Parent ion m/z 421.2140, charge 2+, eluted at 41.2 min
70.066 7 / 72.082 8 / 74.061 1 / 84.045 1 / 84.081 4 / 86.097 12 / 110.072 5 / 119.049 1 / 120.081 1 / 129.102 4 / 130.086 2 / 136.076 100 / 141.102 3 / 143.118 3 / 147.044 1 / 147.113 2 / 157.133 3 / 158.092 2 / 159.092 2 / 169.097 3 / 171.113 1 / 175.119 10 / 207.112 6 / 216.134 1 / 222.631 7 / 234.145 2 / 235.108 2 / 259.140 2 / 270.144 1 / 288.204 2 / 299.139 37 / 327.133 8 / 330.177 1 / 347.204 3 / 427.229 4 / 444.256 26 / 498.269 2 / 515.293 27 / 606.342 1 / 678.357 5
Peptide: YYAPATR - confident
Modifications: none
Chemical formula: C39H56N10O11
Calculated monoisotopic mass: 840.4130 Da
Error: +0.5 ppm
Cleavages seen: 5 of 6
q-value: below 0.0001
Residues whose order the peaks leave open: A5-T6
What each peak is: 70.066 -> Imm-P, 74.061 -> Imm-T, 136.076 -> Imm-Y, 141.102 -> internal-AP-CO, 158.092 -> y(1)-NH3, 169.097 -> internal-AP, 175.119 -> y(1), 207.112 -> internal-YA-CO, 222.631 -> y(4)^2, 235.108 -> internal-YA, 259.140 -> y(2)-NH3, 270.144 -> internal-PAT, 299.139 -> a(2), 327.133 -> b(2), 330.177 -> y(3)-NH3, 347.204 -> y(3), 427.229 -> y(4)-NH3, 444.256 -> y(4), 498.269 -> y(5)-NH3, 515.293 -> y(5), 678.357 -> y(6)

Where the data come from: Sample origin: Glycine max. Experimental condition: material: leaf; setting: growth chamber, vermiculite; time: 28 days after planting. The proteins had been digested by trypsin. The instrument in this experiment was Q Exactive HF.